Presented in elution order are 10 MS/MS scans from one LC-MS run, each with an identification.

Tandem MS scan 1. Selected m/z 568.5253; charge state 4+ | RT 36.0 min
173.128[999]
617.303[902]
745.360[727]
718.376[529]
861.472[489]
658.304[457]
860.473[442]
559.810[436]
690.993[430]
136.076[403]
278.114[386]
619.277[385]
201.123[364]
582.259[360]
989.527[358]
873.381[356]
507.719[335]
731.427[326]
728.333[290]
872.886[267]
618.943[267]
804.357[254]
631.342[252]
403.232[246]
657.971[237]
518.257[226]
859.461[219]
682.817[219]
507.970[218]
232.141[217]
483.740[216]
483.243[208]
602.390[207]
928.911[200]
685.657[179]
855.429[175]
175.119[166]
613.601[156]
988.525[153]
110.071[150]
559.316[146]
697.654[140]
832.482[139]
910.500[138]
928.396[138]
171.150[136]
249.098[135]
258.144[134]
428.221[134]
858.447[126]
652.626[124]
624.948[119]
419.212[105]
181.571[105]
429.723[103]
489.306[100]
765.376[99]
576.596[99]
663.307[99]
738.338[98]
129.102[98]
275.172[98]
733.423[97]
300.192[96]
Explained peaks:
173.128,a2
718.376,y6
658.304,y16(3+)+i
690.993,y17(3+)
201.123,b2
582.259,y14(3+)
873.381,y14(2+)+i
872.886,y14(2+)
804.357,y13(2+)
631.342,y5
403.232,y3
657.971,y16(3+)
518.257,y4
682.817,y11(2+)
483.740,y8-NH3(2+)
483.243,y8-H2O(2+)
855.429,y7
175.119,y1
110.071,H immonium
928.396,y15-NH3(2+)
428.221,y7(2+)
624.948,y15(3+)
419.212,y7-H2O(2+)
738.338,y12-H2O(2+)
300.192,b3
Candidates, best first:
1. SLVVQHNEHEDQHSLDLDR	confident
Source protein: Rho guanine nucleotide exchange factor 28 (ARHGEF28, Q8N1W1)
Residues: 325-343

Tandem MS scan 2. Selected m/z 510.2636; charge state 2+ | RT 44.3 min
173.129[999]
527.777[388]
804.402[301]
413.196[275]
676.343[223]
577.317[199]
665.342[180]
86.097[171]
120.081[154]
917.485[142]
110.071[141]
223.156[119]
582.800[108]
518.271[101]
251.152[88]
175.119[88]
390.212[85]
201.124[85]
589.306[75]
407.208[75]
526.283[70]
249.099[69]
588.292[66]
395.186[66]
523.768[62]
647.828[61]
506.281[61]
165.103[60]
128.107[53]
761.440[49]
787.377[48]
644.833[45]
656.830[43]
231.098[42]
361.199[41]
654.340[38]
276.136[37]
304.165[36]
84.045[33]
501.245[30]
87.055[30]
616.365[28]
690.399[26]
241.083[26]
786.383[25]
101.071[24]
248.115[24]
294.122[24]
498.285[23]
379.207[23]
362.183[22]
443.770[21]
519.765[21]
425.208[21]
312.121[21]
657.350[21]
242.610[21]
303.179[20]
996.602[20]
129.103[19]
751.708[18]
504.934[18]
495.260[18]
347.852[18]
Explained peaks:
577.317,y5
86.097,L/I immonium
175.119,y1
407.208,y3
506.281,y4
761.440,y7
231.098,a2
84.045,E-H2O immonium
690.399,y6
241.083,b2-H2O
425.208,b4-H2O
312.121,b3-H2O
Candidates, best first:
1. EEAIAVTMR	fairly confident
Source protein: E3 ubiquitin-protein ligase UBR5 (UBR5, O95071)
Residues: 1419-1427
Likely co-fragmented peptide: SIFQHIQSAQSQR [z=3] - b2 201.124, y2 303.179, y3 390.212, y4 518.271, y5 589.306, y6 676.343, y7 804.402, y8 917.485

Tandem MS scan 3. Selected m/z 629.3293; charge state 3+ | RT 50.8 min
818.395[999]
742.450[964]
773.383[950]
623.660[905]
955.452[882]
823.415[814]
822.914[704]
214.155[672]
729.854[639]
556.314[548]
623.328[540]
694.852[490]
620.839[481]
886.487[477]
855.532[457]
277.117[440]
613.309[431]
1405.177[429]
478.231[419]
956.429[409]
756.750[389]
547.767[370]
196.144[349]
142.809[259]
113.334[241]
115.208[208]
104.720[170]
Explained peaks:
818.395,y7
773.383,y14(2+)
623.660,p-NH3(3+)
955.452,y8
823.415,y15(2+)+i
822.914,y15(2+)
214.155,a2
729.854,y13(2+)
623.328,p-H2O(3+)
478.231,y8(2+)
Candidates, best first:
1. QIVSAVAYVHSQGYAHR	fairly confident
Source protein: Maternal embryonic leucine zipper kinase (MELK, Q14680)
Residues: 115-131

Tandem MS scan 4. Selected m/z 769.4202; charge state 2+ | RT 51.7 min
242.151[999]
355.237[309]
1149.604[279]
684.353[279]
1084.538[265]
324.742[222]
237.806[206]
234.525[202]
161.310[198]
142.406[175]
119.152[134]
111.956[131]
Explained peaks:
242.151,b2
355.237,b3
684.353,y6
1084.538,y10
Candidates, best first:
1. IQIVTALDHNTQGK	fairly confident
Source protein: Nuclear receptor subfamily 2 group C member 1 (NR2C1, P13056)
Residues: 29-42

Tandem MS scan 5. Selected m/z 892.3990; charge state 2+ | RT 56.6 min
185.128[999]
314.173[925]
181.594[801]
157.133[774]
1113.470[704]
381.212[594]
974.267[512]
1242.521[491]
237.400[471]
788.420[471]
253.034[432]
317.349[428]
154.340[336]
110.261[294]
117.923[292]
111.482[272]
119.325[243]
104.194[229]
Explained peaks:
185.128,b2
314.173,b3
157.133,a2
1113.470,y10
381.212,y3
1242.521,y11
Candidates, best first:
1. ALEVEESNSEDEASFK	fairly confident
Source protein: Protein ENL (MLLT1, Q03111)
Residues: 353-368

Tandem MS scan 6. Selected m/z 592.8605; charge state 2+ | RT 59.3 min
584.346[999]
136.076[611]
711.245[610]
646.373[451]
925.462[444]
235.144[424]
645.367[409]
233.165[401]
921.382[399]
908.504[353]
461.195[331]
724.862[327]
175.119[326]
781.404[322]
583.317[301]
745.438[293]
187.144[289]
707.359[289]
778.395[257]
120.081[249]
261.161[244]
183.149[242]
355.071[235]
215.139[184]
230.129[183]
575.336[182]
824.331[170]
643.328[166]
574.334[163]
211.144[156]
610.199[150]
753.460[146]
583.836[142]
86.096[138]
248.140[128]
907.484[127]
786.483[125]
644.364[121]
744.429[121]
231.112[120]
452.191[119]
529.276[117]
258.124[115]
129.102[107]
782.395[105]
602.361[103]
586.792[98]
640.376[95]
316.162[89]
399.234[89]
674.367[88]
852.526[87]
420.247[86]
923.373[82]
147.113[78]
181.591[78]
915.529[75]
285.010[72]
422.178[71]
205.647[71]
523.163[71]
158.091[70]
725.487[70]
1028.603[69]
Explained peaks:
584.346,p-NH3(2+)
175.119,y1
753.460,b7
86.096,L/I immonium
786.483,y8
602.361,y6
640.376,b6
316.162,y3-NH3
399.234,b3
852.526,b8
915.529,y9
158.091,y1-NH3
1028.603,y10
Candidates, best first:
1. RLEALGLVSAR	confident
Source protein: Ras GTPase-activating-like protein IQGAP3 (IQGAP3, Q86VI3)
Residues: 1446-1456

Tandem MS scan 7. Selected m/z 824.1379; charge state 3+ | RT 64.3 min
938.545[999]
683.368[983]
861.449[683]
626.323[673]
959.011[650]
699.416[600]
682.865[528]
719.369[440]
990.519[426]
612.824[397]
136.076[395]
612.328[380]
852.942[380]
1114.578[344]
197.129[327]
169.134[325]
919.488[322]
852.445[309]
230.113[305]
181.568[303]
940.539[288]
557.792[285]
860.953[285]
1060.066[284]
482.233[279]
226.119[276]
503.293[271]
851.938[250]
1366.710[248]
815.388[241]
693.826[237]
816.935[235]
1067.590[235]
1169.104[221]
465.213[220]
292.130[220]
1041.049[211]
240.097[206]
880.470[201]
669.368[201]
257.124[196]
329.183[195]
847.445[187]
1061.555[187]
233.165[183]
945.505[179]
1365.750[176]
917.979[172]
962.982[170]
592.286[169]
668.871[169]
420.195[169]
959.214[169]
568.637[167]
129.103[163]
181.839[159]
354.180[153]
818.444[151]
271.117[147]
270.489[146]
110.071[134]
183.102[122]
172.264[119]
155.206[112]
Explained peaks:
719.369,y6
990.519,y9
919.488,y8
230.113,b2
1366.710,y12
329.183,b3
818.444,y7
Candidates, best first:
1. TQVLIKPKPVTFQATVVSEQTR	fairly confident
Source protein: BRCA2-interacting transcriptional repressor EMSY (EMSY, Q7Z589)
Residues: 664-685

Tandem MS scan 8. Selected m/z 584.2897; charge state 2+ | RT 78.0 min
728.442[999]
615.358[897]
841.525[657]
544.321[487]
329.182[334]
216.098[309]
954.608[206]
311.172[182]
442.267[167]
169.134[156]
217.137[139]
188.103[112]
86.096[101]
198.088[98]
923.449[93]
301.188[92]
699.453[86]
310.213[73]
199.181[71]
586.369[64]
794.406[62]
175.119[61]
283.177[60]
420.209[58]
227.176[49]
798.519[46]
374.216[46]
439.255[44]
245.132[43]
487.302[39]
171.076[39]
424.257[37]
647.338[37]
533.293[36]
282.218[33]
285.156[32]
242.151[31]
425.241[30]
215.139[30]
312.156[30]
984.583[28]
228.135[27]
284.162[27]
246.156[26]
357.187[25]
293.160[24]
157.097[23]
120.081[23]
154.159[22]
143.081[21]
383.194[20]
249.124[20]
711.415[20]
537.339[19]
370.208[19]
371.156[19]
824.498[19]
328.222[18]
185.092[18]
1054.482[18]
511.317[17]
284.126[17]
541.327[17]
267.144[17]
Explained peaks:
217.137,a2
86.096,L/I immonium
923.449,y8
794.406,y7
420.209,y4
245.132,b2
647.338,y6
533.293,y5
120.081,F immonium
1054.482,y9
Candidates, best first:
1. LMEFNLGTDK	fairly confident
Source protein: Exocyst complex component 5 (EXOC5, O00471)
Residues: 321-330

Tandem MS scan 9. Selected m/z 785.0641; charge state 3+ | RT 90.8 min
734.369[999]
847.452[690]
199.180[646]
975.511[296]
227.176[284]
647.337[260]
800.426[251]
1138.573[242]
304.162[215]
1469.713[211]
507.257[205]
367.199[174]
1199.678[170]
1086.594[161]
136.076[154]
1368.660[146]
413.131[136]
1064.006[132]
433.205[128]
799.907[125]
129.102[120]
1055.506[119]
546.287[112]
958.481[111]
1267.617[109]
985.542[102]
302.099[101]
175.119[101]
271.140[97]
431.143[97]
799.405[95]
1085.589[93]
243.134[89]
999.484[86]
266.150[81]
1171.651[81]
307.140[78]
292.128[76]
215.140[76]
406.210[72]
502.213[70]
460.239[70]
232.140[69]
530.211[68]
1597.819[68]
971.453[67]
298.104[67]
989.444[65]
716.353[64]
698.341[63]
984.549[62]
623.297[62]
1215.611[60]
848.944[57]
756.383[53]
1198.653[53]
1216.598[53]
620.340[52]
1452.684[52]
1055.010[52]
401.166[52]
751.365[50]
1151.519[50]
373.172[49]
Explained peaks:
734.369,y6
847.452,y7
199.180,a2
975.511,y8
227.176,b2
647.337,y5
1138.573,y9
304.162,y2
1469.713,y12
136.076,Y immonium
1368.660,y11
1064.006,y18(2+)
433.205,y3
799.907,y13(2+)+i
1055.506,y18-H2O(2+)+i
546.287,y4
958.481,y8-NH3
1267.617,y10
302.099,GED internal
175.119,y1
431.143,EGED internal
799.405,y13(2+)
243.134,LE internal
999.484,y17(2+)
292.128,YQ internal
215.140,TL internal
460.239,KTTE internal
1597.819,y13
716.353,y6-H2O
1215.611,b11
848.944,y14(2+)
756.383,b7
1452.684,y12-NH3
1055.010,y18-H2O(2+)
401.166,GEDV internal
Candidates, best first:
1. LLEGEDVKTTEYQLSTLEER	confident
Source protein: Keratin, type I cytoskeletal 20 (KRT20, P35900)
Residues: 373-392

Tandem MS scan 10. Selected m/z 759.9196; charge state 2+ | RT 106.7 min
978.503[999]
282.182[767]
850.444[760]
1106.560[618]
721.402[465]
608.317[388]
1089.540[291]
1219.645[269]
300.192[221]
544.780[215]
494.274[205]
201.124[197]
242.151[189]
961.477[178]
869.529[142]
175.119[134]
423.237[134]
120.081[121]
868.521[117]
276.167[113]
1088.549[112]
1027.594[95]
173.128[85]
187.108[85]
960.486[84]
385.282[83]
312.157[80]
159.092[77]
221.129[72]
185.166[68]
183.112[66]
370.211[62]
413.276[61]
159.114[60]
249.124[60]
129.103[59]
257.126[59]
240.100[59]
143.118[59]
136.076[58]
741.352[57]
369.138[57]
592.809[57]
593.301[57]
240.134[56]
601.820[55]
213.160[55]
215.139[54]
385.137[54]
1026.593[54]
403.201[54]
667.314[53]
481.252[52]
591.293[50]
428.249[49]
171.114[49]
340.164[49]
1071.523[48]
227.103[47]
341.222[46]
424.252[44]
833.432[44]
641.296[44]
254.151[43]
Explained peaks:
978.503,y8
282.182,b3-H2O
850.444,y7
1106.560,y9
721.402,y6
608.317,y5
1089.540,y9-NH3
1219.645,y10
300.192,b3
544.780,y9-H2O(2+)
494.274,y4
201.124,b2
242.151,LQ internal
961.477,y8-NH3
175.119,y1
423.237,y3
120.081,F immonium
276.167,y2
1088.549,y9-H2O
173.128,a2
187.108,SV internal
960.486,y8-H2O
385.282,a4
221.129,FT-CO internal
185.166,VL-CO internal
183.112,b2-H2O
370.211,LQQ internal
413.276,b4
159.114,SV-CO internal
249.124,FT internal
257.126,QQ internal
213.160,VL internal
591.293,y5-NH3
428.249,SVLQ internal
341.222,VLQ internal
Candidates, best first:
1. LSVLQQELNAFTR	confident
Source protein: Microtubule cross-linking factor 2 (MTCL2, O94964)
Residues: 717-729

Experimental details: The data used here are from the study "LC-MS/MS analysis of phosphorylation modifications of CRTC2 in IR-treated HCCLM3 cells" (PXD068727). Species: Homo sapiens. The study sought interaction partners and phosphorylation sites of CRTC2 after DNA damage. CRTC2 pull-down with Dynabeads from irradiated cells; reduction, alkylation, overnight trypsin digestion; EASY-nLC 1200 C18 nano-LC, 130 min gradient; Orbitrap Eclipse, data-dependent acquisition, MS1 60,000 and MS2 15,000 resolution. The sample: strain: HCCLM3; material: cells; treatment: ionizing irradiation; extract: CRTC2 pull-down, tryptic digest. Peptides were produced with trypsin as the protease. The spectra come from Orbitrap Eclipse, and fragmentation was by HCD.